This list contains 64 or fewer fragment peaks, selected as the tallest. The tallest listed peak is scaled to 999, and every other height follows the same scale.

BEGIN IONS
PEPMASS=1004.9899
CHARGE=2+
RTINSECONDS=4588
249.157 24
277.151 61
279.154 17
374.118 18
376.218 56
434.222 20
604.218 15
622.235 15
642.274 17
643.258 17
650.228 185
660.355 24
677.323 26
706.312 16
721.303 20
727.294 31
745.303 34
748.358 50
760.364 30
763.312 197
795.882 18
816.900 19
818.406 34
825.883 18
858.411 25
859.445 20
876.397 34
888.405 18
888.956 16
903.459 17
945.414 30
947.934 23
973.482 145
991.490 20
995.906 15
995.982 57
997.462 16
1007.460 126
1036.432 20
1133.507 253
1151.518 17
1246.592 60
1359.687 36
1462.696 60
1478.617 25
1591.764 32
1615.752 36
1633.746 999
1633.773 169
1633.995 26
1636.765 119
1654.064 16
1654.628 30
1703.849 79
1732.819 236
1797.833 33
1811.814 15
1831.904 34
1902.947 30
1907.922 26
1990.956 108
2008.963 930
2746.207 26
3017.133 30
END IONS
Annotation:
ion	m/z
y4+	434.222
y6+	677.323
y7+	748.358
y15+	1633.746
y16+	1732.819
b2+	277.151
b3+	376.218
b8+	859.445
y10-NH3+	1133.507
y15-H2O+	1615.752
y16-NH3++	858.411
a2+	249.157
p-H2O++	995.982
p+	2008.963
Best match: YIVPEGTVC(+57.02)EIAGWGETK (prob. 90%)
PTMs: carbamidomethylation on C9
Elemental formula: C90H137N21O29S
Mass error: +2.0 ppm
Explained intensity: 56%
Backbone bonds with an ion: 6 of 17
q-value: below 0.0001
Order not fixed by the main ion series: Y1-I2, P4-V8, C9-I11, G13-W14, G15-K18

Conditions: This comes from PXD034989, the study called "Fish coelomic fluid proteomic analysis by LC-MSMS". Enzymatic digestion was performed using trypsin. Spectrometer: timsTOF Pro.